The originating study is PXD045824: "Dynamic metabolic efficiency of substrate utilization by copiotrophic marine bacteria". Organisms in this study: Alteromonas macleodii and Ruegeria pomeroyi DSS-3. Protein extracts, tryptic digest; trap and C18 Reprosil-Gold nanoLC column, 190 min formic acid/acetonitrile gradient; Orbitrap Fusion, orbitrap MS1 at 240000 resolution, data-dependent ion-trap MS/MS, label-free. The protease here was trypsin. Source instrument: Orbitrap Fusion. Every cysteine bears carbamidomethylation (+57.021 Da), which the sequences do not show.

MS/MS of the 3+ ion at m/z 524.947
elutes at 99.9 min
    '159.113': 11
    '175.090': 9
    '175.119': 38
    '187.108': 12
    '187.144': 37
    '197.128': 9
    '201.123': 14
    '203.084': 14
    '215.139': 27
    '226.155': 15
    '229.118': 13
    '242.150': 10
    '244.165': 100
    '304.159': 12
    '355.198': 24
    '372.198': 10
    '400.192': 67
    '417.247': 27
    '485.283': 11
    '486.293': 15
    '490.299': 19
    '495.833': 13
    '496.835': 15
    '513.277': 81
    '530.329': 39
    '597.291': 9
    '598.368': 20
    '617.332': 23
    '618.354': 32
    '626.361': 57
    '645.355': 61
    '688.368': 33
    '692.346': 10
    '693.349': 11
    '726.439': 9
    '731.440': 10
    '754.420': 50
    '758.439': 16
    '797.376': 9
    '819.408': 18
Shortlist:
1. RNEILQMAMLEPK, 0.99
Bonds covered: 9 of 12 | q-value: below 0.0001 | Neutral mass: 1571.819 Da
Annotated peaks:
    '159.113': 11 (unknown)
    '175.090': 9 (MA-CO internal)
    '175.119': 38 (unknown)
    '187.108': 12 (y3 2+)
    '187.144': 37 (unknown)
    '197.128': 9 (unknown)
    '201.123': 14 (unknown)
    '203.084': 14 (MA internal)
    '215.139': 27 (unknown)
    '226.155': 15 (y2-H2O)
    '229.118': 13 (unknown)
    '242.150': 10 (LQ internal)
    '244.165': 100 (y2)
    '304.159': 12 (unknown)
    '355.198': 24 (y3-H2O)
    '372.198': 10 (a3)
    '400.192': 67 (b3)
    '417.247': 27 (unknown)
    '485.283': 11 (a4)
    '486.293': 15 (y4)
    '490.299': 19 (unknown)
    '495.833': 13 (unknown)
    '496.835': 15 (unknown)
    '513.277': 81 (b4)
    '530.329': 39 (unknown)
    '597.291': 9 (unknown)
    '598.368': 20 (a5)
    '617.332': 23 (y5)
    '618.354': 32 (unknown)
    '626.361': 57 (b5)
    '645.355': 61 (unknown)
    '688.368': 33 (y6)
    '692.346': 10 (unknown)
    '693.349': 11 (unknown)
    '726.439': 9 (unknown)
    '731.440': 10 (unknown)
    '754.420': 50 (b6)
    '758.439': 16 (unknown)
    '797.376': 9 (unknown)
    '819.408': 18 (y7)